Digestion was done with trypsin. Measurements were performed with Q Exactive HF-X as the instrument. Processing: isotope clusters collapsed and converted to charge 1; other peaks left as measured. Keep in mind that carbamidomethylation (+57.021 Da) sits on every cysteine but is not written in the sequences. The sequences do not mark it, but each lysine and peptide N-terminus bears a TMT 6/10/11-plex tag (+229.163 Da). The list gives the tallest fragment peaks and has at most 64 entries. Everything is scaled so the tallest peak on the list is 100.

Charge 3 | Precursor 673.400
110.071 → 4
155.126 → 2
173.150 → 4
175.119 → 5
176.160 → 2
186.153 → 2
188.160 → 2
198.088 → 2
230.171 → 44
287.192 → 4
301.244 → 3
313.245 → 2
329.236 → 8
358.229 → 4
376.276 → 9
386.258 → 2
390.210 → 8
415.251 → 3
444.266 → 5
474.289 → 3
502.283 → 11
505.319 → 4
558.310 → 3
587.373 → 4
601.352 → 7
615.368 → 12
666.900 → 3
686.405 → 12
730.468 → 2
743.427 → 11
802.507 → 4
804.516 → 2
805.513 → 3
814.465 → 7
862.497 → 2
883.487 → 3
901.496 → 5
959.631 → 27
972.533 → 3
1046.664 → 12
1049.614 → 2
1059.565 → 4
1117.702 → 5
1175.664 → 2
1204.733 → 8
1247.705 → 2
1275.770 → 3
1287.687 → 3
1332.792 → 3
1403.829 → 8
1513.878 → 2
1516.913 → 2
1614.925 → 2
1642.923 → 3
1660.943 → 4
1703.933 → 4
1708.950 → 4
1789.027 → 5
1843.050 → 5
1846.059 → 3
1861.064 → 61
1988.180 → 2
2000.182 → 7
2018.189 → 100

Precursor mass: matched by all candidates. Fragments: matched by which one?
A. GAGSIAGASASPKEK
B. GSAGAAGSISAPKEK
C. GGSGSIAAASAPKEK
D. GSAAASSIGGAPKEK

Which one? A, GAGSIAGASASPKEK.

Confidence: secure
Ion assignments: 230.171 -> whole tag | 287.192 -> b1 | 358.229 -> b2 | 376.276 -> y1 | 415.251 -> b3 | 474.289 -> a4 | 502.283 -> b4 | 505.319 -> y2 | 587.373 -> a5 | 615.368 -> b5 | 666.900 -> y9²⁺ | 686.405 -> b6 | 743.427 -> b7 | 814.465 -> b8 | 883.487 -> b9-H2O | 901.496 -> b9 | 959.631 -> y4 | 972.533 -> b10 | 1046.664 -> y5 | 1059.565 -> b11 | 1117.702 -> y6 | 1204.733 -> y7 | 1275.770 -> y8 | 1332.792 -> y9 | 1403.829 -> y10 | 1513.878 -> b13 | 1516.913 -> y11 | 1614.925 -> a14 | 1642.923 -> b14 | 2018.189 -> parent